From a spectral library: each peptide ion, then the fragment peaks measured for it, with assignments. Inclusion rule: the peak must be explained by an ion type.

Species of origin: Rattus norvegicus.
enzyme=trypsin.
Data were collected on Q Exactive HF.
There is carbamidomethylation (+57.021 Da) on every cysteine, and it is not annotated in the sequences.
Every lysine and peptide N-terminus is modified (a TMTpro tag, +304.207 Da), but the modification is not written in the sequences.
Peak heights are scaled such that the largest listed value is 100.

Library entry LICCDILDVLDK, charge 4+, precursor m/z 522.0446
<peaks>
199.181: 2% "internal IL-CO"
201.123: 12% "internal DI-CO"
227.175: 2% "internal IL"
229.118: 13% "internal DI"
248.070: 2% "internal CD-CO"
276.065: 23% "internal CD"
305.215: 14% "whole tag"
321.069: 5% "internal CC"
328.187: 3% "internal LDV"
342.202: 6% "internal DIL"
389.149: 10% "internal CDI"
390.304: 11% "a1+"
418.299: 71% "b1+"
436.095: 25% "internal CCD"
451.320: 45% "y1+"
457.230: 4% "internal DILD"
503.388: 5% "a2+"
531.383: 81% "b2+"
548.336: 3% "y2-H2O+"
549.180: 9% "internal ICCD"
566.347: 100% "y2+"
663.419: 3% "a3+"
679.431: 26% "y3+"
691.413: 43% "b3+"
778.500: 5% "y4+"
851.444: 7% "b4+"
893.528: 8% "y5+"
966.471: 85% "b5+"
1006.610: 4% "y6+"
1051.560: 3% "a6+"
1079.556: 15% "b6+"
1307.667: 9% "b8+"
</peaks>
ID confidence: 99%